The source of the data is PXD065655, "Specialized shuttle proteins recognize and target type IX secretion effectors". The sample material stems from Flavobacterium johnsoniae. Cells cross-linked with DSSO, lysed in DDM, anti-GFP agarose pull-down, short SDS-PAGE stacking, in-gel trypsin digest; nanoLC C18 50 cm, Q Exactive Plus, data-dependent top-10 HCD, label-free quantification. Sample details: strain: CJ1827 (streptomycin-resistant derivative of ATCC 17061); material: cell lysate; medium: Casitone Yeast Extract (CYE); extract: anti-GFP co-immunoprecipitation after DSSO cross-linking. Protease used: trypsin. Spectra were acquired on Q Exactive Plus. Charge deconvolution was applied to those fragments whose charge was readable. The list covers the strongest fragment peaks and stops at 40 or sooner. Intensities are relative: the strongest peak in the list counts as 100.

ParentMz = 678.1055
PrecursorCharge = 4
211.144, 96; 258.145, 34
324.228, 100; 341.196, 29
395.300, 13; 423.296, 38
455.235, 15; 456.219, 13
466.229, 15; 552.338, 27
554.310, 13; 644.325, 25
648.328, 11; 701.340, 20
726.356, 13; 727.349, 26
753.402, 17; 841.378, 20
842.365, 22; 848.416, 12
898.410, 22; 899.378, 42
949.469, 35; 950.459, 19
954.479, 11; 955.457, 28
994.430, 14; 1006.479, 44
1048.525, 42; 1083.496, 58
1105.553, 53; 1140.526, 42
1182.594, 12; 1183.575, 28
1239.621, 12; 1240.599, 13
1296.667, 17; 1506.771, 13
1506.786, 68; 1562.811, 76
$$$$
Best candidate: SKGEE[Carbamidomethyl]LFTGVVPILVELDGDVNGHK (confidence 20%); else SKGE[Carbamidomethyl]ELFTGVVPILVELDGDVNGHK (confidence 20%); else [Carbamidomethyl]-SKGEELFTGVVPILVELDGDVNGHK (confidence 20%); else SK[Carbamidomethyl]GEELFTGVVPILVELDGDVNGHK (confidence 5%); else other (confidence 35%)
Same sequence; the site is what is uncertain.
Peak assignments (best match): {"int. TGV": 258.145, "int. PIL": 324.228, "y3": 341.196, "int. VPIL": 423.296, "y4": 455.235, "b8-H2O^2": 466.229, "int. PILVE": 552.338, "y5": 554.310, "y12^2": 648.328, "b6": 701.340, "y7": 726.356, "y14^2": 753.402, "y8": 841.378, "b7": 848.416, "b8": 949.469, "y9": 954.479, "b9": 1006.479, "y10": 1083.496, "b10": 1105.553, "y11": 1182.594}